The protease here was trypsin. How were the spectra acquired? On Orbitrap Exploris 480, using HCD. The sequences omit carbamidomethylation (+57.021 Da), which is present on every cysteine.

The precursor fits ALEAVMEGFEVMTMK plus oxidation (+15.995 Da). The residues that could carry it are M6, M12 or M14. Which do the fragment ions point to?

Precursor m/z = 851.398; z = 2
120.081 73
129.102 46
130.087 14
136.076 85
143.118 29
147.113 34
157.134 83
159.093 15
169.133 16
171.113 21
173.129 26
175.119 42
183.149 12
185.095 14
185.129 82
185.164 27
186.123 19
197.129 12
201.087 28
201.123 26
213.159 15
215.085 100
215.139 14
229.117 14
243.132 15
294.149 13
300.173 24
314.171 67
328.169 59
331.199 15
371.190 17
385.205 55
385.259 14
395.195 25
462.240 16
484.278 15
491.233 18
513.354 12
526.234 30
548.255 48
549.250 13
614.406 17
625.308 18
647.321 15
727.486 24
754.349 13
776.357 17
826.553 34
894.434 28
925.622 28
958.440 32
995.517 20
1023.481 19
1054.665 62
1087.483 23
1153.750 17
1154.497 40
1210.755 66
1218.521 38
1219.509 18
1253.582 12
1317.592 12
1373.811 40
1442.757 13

Modification at M14 explains y2 at 294.149 and y3 at 395.195; modification at M12 does not. Judged by y3 at 395.195, y4 at 526.234 and y8 at 958.440, the fit is to M14 and not to M6. The site is M14, that is, ALEAVMEGFEVMTM(+15.99)K.

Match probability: 98%
Identified fragments: imm(F) (120.081), y1-H2O (129.102), y1-NH3 (130.087), y1 (147.113), a2 (157.134), b2 (185.129), y2 (294.149), b3 (314.171), y3-CH4SO (331.199), b4 (385.205), y3 (395.195), y4-CH4SO (462.240), b5 (484.278), y4 (526.234), y5 (625.308), y6 (754.349), y8 (958.440), y9-CH4SO (1023.481), y9 (1087.483), y10 (1218.521), y11 (1317.592)